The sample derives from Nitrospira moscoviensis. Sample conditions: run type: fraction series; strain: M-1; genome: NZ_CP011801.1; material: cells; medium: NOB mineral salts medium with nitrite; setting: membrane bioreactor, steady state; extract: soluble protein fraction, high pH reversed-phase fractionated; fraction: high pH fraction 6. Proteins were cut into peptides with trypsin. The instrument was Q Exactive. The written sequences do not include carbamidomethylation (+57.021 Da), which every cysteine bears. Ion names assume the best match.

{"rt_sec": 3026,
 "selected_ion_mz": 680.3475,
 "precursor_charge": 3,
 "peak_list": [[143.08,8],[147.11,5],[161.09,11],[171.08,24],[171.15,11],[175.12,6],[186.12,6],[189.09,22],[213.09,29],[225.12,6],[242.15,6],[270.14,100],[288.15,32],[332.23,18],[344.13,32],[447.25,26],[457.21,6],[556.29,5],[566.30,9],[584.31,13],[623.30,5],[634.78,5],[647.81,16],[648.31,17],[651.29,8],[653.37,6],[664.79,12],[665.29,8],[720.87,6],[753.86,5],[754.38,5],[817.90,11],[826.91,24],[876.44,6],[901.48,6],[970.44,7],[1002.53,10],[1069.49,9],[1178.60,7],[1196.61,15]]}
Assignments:
y1: 147.11
y3: 332.23
y4: 447.25
y5: 584.31
y8: 901.48
y9: 1002.53
y11: 1196.61
y13++: 720.87
y15++: 826.91
y16++: 876.44
b2: 189.09
b3: 288.15
y11-H2O: 1178.60
y15-H2O++: 817.90
b2-H2O: 171.08
b3-H2O: 270.14
a2: 161.09
int GK: 186.12
int PD: 213.09
int PDM: 344.13
int PDMI: 457.21
int PDMIGH: 651.29
Call: STVVPDMIGHTFAVHN(deam)GKK (confidence 98%)
Molecular formula: C90H143N25O27S; Precursor error: -4.9 ppm; Backbone bonds with an ion: 11 of 18; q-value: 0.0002; Protein match: Small ribosomal subunit protein uS19 (rpsS, A0A0K2G9L0); Neutral mass: 2038.021 Da